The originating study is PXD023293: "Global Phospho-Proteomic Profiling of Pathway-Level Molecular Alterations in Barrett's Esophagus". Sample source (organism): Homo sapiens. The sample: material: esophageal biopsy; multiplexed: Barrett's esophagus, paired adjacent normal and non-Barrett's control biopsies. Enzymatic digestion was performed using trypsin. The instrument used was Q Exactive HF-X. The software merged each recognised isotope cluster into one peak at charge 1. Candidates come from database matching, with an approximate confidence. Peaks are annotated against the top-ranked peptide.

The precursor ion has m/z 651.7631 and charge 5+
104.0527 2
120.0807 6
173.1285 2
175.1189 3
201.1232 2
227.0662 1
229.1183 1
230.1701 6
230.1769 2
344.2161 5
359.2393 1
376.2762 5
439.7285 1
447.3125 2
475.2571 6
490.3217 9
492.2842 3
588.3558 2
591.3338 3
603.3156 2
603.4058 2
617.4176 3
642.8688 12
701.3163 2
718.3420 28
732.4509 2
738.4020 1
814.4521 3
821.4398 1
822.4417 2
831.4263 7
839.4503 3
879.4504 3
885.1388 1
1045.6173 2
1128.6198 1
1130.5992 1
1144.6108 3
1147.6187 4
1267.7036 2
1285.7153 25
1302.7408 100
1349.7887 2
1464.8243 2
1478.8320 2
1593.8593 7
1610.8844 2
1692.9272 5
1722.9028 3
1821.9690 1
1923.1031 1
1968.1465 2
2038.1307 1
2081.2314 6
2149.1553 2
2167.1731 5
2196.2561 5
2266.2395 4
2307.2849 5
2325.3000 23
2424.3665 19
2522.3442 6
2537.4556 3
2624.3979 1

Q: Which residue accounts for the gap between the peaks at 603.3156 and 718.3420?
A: That is a gap of 115.0264, so it matches aspartate (D) (residue mass 115.0269).

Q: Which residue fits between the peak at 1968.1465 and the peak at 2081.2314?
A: The step is 113.0849; leucine or isoleucine (L/I) has residue mass 113.0841 and matches it.

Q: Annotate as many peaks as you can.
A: y1 +K[TMT6plex] = 376.2762 | y2 +N = 490.3217 | y3 +I = 603.4058 | y4 +E = 732.4509 | y9 = 1610.8844 | y10 +K[TMT6plex] = 1968.1465 | y11 +L = 2081.2314 | y12 +D = 2196.2561 | y13 +E = 2325.3000 | y14 +V = 2424.3665 | y15 +L = 2537.4556 | b1 +[TMT6plex]-N = 344.2161 | b2 +M = 475.2571 | b3 +Q = 603.3156 | b4 +D = 718.3420 | b5 +L = 831.4263 | y8-H2O = 1478.8320 | y9-NH3 = 1593.8593 | y13-H2O = 2307.2849 | b4-NH3 = 701.3163 | b10-NH3(2+) = 814.4521 | imm. M = 104.0527 | intact tag = 230.1701

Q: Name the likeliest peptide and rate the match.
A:
1. [TMT6plex]-NMQDLVEDLK[TMT6plex]NK[TMT6plex]YEDEINK[TMT6plex] (almost certain, 99%)

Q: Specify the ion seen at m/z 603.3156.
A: That peak, m/z 603.3156, is b3: the first 3 residues (NMQ), charge 1+.